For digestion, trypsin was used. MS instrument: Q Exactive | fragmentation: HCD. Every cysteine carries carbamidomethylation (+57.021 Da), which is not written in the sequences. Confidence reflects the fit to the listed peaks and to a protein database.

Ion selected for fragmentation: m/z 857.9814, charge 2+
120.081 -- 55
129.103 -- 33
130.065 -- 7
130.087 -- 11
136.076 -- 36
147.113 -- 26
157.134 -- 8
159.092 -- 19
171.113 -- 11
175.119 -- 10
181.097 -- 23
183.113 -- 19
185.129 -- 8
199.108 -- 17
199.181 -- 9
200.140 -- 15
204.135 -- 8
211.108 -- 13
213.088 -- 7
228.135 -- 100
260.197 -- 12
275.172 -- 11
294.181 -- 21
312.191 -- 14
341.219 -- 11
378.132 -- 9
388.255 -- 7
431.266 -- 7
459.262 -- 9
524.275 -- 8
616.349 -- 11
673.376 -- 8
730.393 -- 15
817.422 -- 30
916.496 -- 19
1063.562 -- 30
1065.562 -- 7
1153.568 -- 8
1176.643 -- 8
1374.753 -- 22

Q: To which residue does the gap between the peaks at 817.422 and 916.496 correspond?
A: The difference is 99.074, which corresponds to valine (V), residue mass 99.068.

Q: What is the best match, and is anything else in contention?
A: LNIPTIFVSGGPMLAGK
How sure: confident

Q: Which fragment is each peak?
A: 120.081 -> immonium F; 129.103 -> y1-H2O; 130.087 -> y1-NH3; 147.113 -> y1; 157.134 -> internal LA-CO; 171.113 -> internal PT-CO; 181.097 -> internal PT-H2O; 185.129 -> internal LA; 199.108 -> internal PT; 200.140 -> a2; 204.135 -> y2; 211.108 -> b2-NH3; 228.135 -> b2; 275.172 -> y3; 294.181 -> internal IPT-H2O; 312.191 -> internal IPT; 341.219 -> b3; 388.255 -> y4; 459.262 -> internal PTIF; 616.349 -> y6; 673.376 -> y7; 730.393 -> y8; 817.422 -> y9; 916.496 -> y10; 1063.562 -> y11; 1176.643 -> y12; 1374.753 -> y14

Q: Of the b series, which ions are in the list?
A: b2 and b3.